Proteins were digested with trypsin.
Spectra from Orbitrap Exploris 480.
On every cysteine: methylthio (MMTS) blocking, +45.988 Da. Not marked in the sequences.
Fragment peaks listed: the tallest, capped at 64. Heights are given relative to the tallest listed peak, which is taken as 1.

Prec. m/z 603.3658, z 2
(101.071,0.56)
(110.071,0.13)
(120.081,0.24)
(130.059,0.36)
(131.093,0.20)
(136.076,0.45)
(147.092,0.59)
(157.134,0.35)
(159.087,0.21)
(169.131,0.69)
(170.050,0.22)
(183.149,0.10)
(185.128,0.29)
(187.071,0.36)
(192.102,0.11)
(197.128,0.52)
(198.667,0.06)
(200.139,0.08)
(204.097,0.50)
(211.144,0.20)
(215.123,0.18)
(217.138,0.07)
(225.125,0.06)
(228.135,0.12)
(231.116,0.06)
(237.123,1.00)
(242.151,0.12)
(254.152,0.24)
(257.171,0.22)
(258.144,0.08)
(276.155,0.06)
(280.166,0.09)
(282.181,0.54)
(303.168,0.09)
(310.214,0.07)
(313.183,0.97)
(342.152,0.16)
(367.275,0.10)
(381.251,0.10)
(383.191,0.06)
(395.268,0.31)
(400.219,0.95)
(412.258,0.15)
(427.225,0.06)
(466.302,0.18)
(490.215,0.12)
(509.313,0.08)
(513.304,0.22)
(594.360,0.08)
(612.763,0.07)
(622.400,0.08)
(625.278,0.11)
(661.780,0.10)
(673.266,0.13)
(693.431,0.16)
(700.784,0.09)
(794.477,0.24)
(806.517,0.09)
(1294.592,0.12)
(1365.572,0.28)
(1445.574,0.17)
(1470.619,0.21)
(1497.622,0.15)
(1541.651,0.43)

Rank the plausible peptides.
AIQVPLALPVGQ
Estimated confidence: 0.99

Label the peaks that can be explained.
b3 313.183
y4 400.219
Imm-Q 101.071
internal PLA 282.181
y2 204.097
y2-17 187.071
a2 157.134
internal PLAL 395.268
b2 185.128
internal PVG 254.152
y8 794.477
y5 513.304
b7 693.431
b4 412.258
internal VPLA 381.251
y3 303.168
b8 806.517
parent-18^2 594.360
b6 622.400
b5 509.313
internal VPL 310.214
y4-17 383.191

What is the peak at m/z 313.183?
It is b3 at m/z 313.183: the first 3 residues (AIQ), charge 1+.

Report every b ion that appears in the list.
b2, b3, b4, b5, b6, b7 and b8.

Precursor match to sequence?
The m/z should be 603.3663 in theory, so the error is -0.8 ppm.